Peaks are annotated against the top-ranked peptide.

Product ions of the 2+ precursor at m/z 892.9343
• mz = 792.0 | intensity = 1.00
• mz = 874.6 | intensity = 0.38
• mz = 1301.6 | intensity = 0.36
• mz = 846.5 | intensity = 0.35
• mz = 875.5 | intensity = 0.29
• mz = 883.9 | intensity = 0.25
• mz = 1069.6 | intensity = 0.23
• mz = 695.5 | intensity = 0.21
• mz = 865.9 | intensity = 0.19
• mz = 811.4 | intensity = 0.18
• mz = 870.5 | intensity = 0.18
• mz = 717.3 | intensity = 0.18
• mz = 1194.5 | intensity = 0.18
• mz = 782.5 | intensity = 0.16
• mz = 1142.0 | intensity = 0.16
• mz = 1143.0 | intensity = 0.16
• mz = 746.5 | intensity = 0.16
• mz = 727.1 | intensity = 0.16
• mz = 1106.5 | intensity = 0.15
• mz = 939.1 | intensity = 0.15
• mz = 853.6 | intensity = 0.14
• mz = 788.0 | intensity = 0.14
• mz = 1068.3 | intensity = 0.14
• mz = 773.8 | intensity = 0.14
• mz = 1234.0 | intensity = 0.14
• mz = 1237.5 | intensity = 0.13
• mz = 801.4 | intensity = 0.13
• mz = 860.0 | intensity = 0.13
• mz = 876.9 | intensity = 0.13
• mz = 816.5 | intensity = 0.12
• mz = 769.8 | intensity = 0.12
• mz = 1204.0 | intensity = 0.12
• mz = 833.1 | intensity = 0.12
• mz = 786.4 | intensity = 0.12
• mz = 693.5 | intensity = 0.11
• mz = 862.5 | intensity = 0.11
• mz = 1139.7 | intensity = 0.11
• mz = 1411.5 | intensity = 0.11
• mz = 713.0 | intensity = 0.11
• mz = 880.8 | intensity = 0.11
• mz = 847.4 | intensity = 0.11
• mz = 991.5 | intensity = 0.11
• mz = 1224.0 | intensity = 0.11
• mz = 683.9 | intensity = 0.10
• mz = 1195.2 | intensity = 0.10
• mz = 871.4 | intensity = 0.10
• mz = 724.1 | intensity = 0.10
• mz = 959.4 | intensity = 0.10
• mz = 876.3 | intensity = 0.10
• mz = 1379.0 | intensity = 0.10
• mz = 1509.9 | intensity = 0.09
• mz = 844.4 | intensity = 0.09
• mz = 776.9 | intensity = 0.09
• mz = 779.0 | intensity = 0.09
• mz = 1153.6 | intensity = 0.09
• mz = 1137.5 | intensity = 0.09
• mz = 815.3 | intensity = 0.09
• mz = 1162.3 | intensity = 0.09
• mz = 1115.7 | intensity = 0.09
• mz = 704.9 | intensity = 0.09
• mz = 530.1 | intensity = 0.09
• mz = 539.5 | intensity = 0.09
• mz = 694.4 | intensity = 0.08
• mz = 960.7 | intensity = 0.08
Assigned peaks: y7+ = 717.3, y8+ +E = 846.5, y9+ +I = 959.4, y10+ +F = 1106.5, y11+ +M = 1237.5, y14++ +PTF = 792.0, b9+ = 1068.3, b5-H2O+ = 530.1, prec-H2O++ = 883.9, y8+ M+1 = 847.4
Putative peptide: AMPTFMFIEN[Deamidated]GAVVEK, probability 75%
Observed mass: 1783.854 Da

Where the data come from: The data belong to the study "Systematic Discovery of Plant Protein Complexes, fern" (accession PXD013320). organism=Ceratopteris richardii. Conditions of this sample: run type: fraction series; material: frond extract; extract: native extract, size exclusion chromatography. Proteins were proteolysed with trypsin. The peptides were measured on Orbitrap Fusion. The fragment scans are low resolution (about ±0.5 m/z).